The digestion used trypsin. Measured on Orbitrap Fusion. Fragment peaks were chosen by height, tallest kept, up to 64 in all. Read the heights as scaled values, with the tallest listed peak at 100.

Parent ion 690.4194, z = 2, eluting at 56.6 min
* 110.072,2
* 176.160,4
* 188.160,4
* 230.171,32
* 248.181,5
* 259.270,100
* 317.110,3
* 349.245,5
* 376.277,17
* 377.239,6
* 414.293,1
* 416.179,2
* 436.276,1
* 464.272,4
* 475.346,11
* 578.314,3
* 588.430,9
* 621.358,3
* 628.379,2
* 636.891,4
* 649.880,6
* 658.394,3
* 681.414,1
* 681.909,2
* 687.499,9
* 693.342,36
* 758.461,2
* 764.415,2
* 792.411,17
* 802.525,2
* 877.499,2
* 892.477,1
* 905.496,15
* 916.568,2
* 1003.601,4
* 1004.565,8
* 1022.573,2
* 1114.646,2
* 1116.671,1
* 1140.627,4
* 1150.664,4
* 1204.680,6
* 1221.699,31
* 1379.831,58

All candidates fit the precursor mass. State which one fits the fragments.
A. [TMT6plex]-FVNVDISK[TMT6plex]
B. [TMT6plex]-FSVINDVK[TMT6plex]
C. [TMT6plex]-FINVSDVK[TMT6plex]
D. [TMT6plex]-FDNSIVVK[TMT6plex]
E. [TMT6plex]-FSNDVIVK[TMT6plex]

Choice E, [TMT6plex]-FSNDVIVK[TMT6plex]. Totals of matched b and y ions: 4 for A, 8 for B, 6 for C, 8 for D and 14 for E.

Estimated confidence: 0.99
Matched peaks: tag ion = 230.171 | internal-SND = 317.110 | a1 = 349.245 | y1 = 376.277 | b1 = 377.239 | internal-SNDV = 416.179 | a2 = 436.276 | b2 = 464.272 | y2 = 475.346 | b3 = 578.314 | y3 = 588.430 | p-H2O(2+) = 681.414 | p-NH3(2+) = 681.909 | y4 = 687.499 | b4 = 693.342 | a5 = 764.415 | b5 = 792.411 | y5 = 802.525 | a6 = 877.499 | b6 = 905.496 | y6 = 916.568 | y7 = 1003.601 | b7 = 1004.565 | p = 1379.831